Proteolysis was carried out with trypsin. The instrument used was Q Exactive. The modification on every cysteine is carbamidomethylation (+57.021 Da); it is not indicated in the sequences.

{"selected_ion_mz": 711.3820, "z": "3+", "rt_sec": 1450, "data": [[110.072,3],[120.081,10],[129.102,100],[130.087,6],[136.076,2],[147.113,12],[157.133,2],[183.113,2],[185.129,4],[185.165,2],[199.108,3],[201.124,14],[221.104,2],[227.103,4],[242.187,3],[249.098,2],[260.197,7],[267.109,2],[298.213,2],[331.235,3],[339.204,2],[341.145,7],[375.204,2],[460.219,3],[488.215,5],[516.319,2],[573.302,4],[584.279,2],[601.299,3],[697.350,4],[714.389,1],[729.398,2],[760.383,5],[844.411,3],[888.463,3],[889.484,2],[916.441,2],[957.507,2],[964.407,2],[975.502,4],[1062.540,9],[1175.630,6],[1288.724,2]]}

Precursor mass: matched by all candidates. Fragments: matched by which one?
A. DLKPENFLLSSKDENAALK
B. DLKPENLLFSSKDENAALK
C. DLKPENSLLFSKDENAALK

Answer: A
b and y ions matched to peaks: 13 for A, 9 for B and 8 for C.

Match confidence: 0.99
Matched peaks:
120.081,imm. F
129.102,y1-18
130.087,y1-17
147.113,y1
201.124,a2
242.187,y2-18
260.197,y2
331.235,y3
339.204,b3-18
341.145,internal PEN
375.204,internal NFL
488.215,internal PENF
516.319,y5
601.299,internal PENFL
697.350,b6
760.383,y7
844.411,b7
888.463,y8
957.507,b8
975.502,y9
1062.540,y10
1175.630,y11
1288.724,y12